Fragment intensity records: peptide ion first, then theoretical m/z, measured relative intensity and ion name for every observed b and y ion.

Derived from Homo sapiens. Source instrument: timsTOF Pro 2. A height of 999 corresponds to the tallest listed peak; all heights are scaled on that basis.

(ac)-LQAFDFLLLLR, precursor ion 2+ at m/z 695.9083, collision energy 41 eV
288.2030; 502 "y2" | 355.1976; 993 "b3" | 401.2871; 62 "y3"
514.3712; 403 "y4" | 627.4552; 856 "y5" | 764.3614; 391 "b6"
990.5295; 534 "b8" | 1036.6190; 999 "y8" | 1103.6135; 614 "b9"

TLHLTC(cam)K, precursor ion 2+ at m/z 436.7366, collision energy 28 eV
307.1435; 999 "y2" | 352.1979; 465 "b3" | 408.1911; 556 "y3"
521.2752; 534 "y4" | 658.3341; 431 "y5" | 771.4182; 405 "y6"

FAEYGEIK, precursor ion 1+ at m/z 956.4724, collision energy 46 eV
446.2609; 959 "y4" | 609.3243; 999 "y5" | 697.2828; 595 "b6"
738.3668; 420 "y6" | 809.4039; 817 "y7" | 810.3668; 706 "b7"

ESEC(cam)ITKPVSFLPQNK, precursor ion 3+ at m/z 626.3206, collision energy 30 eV
261.1557; 352 "y2" | 346.1245; 802 "b3" | 417.2294; 573 "y7²⁺"
486.2671; 999 "y4" | 506.1552; 237 "b4" | 515.2900; 643 "y9²⁺"
522.7551; 483 "b9²⁺" | 566.2712; 438 "b10²⁺" | 599.3511; 610 "y5"
619.2392; 405 "b5" | 629.8613; 381 "y11²⁺" | 720.2869; 585 "b6"
746.4196; 250 "y6" | 766.4187; 770 "y13²⁺" | 833.4516; 377 "y7"
848.3818; 192 "b7" | 874.4560; 856 "y15²⁺" | 932.5200; 147 "y8"
1029.5728; 438 "y9" | 1044.5031; 303 "b9" | 1157.6677; 180 "y10"

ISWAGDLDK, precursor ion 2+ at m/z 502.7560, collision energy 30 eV
262.1397; 195 "y2" | 375.2238; 247 "y3" | 387.2027; 140 "b3"
490.2508; 210 "y4" | 515.2612; 271 "b5" | 547.2722; 599 "y5"
618.3093; 464 "y6" | 630.2882; 80 "b6" | 804.3887; 404 "y7"
891.4207; 999 "y8"

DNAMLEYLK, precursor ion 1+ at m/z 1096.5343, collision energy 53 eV
301.1143; 735 "b3" | 432.1548; 999 "b4" | 665.3868; 414 "y5"
674.2814; 885 "b6" | 796.4274; 514 "y6" | 981.5074; 264 "y8"

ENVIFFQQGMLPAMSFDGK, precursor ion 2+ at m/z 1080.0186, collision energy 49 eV
244.0928; 153 "b2" | 319.1612; 150 "y3" | 343.1612; 388 "b3"
456.2453; 603 "b4" | 466.2296; 327 "y4" | 553.2617; 167 "y5"
603.3137; 163 "b5" | 684.3021; 72 "y6" | 750.3821; 236 "b6"
755.3392; 260 "y7" | 852.3920; 999 "y8" | 878.4407; 93 "b7"
965.4761; 130 "y9" | 1006.4993; 133 "b8" | 1063.5208; 84 "b9"
1096.5166; 147 "y10" | 1153.5381; 226 "y11" | 1194.5612; 133 "b10"
1281.5966; 72 "y12" | 1307.6453; 131 "b11" | 1409.6552; 101 "y13"
1556.7236; 99 "y14" | 1703.7920; 42 "y15"

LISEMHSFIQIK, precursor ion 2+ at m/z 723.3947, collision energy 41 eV
388.2554; 511 "y3" | 443.2500; 590 "b4" | 501.3395; 653 "y4"
574.2905; 500 "b5" | 648.4079; 284 "y5" | 711.3494; 517 "b6"
735.4399; 999 "y6" | 798.3815; 511 "b7" | 872.4988; 641 "y7"
945.4499; 551 "b8" | 1003.5394; 596 "y8" | 1058.5339; 199 "b9"
1186.5925; 528 "b10" | 1219.6140; 482 "y10"

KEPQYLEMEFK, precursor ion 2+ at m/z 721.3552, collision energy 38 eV
423.2238; 148 "y3" | 683.3069; 505 "y5" | 796.3909; 346 "y6"
888.4462; 454 "b7" | 959.4543; 999 "y7" | 1019.4866; 318 "b8"
1184.5657; 630 "y9" | 1313.6083; 449 "y10"

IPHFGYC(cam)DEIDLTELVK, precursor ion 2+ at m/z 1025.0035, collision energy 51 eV
348.2030; 708 "b3" | 495.2714; 512 "b4" | 552.2929; 449 "b5"
589.3555; 651 "y5" | 702.4396; 455 "y6" | 715.3562; 126 "b6"
1059.5933; 360 "y9" | 1232.5405; 557 "b10" | 1347.5674; 607 "b11"
1701.8041; 999 "y14"

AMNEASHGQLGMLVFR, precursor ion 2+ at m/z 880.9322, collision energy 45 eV
421.2558; 919 "y3" | 534.3398; 839 "y4" | 665.3803; 703 "y5"
722.4018; 607 "y6" | 741.2985; 679 "b7" | 798.3199; 999 "b8"
835.4858; 607 "y7" | 963.5444; 384 "y8" | 1020.5659; 671 "y9"
1096.4840; 536 "b11" | 1157.6248; 144 "y10" | 1227.5245; 248 "b12"
1244.6569; 480 "y11" | 1315.6940; 200 "y12" | 1340.6085; 232 "b13"

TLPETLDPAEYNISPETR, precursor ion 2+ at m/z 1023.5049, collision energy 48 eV
441.2344; 999 "b4" | 502.2620; 430 "y4" | 542.2820; 513 "b5"
589.2940; 778 "y5" | 655.3661; 253 "b6" | 702.3781; 770 "y6"
770.3931; 225 "b7" | 816.4210; 419 "y7" | 867.4458; 245 "b8"
938.4829; 209 "b9" | 979.4843; 616 "y8" | 1067.5255; 213 "b10"
1108.5270; 348 "y9" | 1230.5889; 166 "b11" | 1276.6168; 257 "y11"
1391.6438; 269 "y12" | 1504.7278; 194 "y13" | 1605.7755; 553 "y14"

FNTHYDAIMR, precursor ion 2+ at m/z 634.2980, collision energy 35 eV
306.1594; 529 "y2" | 490.2806; 958 "y4" | 500.2252; 711 "b4"
605.3076; 476 "y5" | 663.2885; 323 "b5" | 768.3709; 999 "y6"
778.3155; 423 "b6" | 849.3526; 535 "b7" | 905.4298; 429 "y7"
962.4366; 276 "b8" | 1006.4775; 376 "y8" | 1120.5204; 270 "y9"

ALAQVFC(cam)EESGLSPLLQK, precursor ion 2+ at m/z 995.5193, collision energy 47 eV
275.1714; 345 "y2" | 384.2242; 999 "b4" | 388.2554; 366 "y3"
483.2926; 773 "b5" | 598.3923; 533 "y5" | 630.3610; 285 "b6"
685.4243; 735 "y6" | 790.3916; 390 "b7" | 798.5084; 369 "y7"
855.5298; 480 "y8" | 919.4342; 223 "b8" | 942.5618; 338 "y9"
1048.4768; 421 "b9" | 1071.6045; 188 "y10" | 1135.5088; 178 "b10"
1192.5303; 167 "b11" | 1200.6471; 327 "y11" | 1360.6777; 261 "y12"
1507.7461; 317 "y13"